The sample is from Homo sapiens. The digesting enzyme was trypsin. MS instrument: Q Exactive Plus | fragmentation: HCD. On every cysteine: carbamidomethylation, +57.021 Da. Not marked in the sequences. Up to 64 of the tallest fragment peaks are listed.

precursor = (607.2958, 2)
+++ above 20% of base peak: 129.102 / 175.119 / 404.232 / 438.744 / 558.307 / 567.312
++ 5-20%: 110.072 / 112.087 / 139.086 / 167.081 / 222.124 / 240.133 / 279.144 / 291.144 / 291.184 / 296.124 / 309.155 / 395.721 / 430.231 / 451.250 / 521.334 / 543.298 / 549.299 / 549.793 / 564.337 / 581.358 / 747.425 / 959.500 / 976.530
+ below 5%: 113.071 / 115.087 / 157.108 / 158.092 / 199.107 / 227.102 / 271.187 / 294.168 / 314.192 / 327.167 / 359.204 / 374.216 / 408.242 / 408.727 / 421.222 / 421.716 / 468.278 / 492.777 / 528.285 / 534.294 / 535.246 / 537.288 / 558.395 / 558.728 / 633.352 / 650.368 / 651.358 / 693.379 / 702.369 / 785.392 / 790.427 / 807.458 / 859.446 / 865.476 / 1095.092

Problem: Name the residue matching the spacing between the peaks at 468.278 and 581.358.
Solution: Peak-to-peak difference 113.080; matches leucine or isoleucine (L/I), residue mass 113.084.

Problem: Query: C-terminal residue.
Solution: R = arginine.

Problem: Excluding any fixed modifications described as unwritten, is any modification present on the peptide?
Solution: Yes. Modification entry: cyclisation to pyroglutamate on the N-terminus and phosphorylation on S3.

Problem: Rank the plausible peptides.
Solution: (pyro)-QKS(ph)PEIHRR - high

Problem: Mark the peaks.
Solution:
110.07,imm H
112.09,imm R-NH3
157.11,y1-H2O
158.09,y1-NH3
175.12,y1
199.11,int PE-CO
222.12,b2-H2O
227.10,int PE
240.13,b2
291.18,y4++
294.17,int HR
309.16,b3-H3PO4
314.19,y2-NH3
395.72,y6-NH3++
404.23,y6++
438.74,y7-H3PO4++
451.25,y3-NH3
468.28,y3
535.25,b5-H3PO4
558.31,precursor-H3PO4++
564.34,y4-NH3
581.36,y4
693.38,y5-NH3
785.39,b7-H3PO4
790.43,y6-NH3
807.46,y6

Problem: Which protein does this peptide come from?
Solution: Bcl-2-associated transcription factor 1 (BCLAF1, Q9NYF8), residues 646 to 654.

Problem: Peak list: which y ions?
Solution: y1, y3, y4 and y6.

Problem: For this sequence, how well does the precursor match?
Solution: The theoretical m/z is 607.2955, which gives an error of +0.5 ppm.

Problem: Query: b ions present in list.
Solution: b2.